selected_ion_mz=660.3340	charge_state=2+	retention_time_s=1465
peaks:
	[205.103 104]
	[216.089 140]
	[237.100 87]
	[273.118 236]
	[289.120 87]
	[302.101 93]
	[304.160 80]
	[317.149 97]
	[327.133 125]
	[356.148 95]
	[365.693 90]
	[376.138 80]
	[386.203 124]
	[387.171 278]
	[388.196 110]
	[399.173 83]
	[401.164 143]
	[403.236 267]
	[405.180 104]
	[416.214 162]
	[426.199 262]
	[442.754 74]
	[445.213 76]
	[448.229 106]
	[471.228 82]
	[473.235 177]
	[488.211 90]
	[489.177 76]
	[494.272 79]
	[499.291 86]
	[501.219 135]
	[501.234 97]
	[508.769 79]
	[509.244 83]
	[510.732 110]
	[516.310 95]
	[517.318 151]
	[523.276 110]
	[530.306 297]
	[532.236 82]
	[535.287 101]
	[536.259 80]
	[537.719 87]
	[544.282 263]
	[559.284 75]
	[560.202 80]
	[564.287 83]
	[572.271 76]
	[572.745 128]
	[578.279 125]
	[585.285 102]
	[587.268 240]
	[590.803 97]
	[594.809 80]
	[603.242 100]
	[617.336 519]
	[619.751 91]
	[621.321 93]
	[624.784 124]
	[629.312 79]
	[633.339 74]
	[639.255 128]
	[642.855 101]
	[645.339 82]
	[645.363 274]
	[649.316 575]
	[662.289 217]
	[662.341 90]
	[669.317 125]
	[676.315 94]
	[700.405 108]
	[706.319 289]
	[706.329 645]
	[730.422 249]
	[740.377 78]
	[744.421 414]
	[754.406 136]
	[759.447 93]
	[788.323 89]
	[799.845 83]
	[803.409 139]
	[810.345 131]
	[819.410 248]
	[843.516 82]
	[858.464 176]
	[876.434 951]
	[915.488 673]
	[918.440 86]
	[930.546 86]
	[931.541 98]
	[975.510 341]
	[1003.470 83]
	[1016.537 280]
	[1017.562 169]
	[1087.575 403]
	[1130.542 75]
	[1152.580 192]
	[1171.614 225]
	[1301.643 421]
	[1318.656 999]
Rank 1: MTATGNVEIVER (very high)
Modifications: none
Precursor mass error: -1.3 ppm
Backbone bonds with an ion: 10 of 11
Protein match: LPS-assembly protein LptD (lptD, Q57E55)
Protein positions: 97-108
Protein's organism: Brucella abortus
Precursor neutral mass: 1318.653 Da
Order not fixed by the main ion series: E11-R12
Ion assignments:
205.103  a2
273.118  internal TGN
304.160  y2
386.203  y3-NH3
387.171  b4-H2O
403.236  y3
405.180  b4
499.291  y4-NH3
508.769  y9^2
516.310  y4
535.287  y10-H2O^2
544.282  y10^2
594.809  y11^2
645.363  y5
744.421  y6
858.464  y7
915.488  y8
1016.537  y9
1087.575  y10
1171.614  y11-NH3

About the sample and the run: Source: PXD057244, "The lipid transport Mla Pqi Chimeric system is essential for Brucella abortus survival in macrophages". The biological material was derived from Brucella abortus. The digestion used trypsin. Spectra were acquired on timsTOF Pro.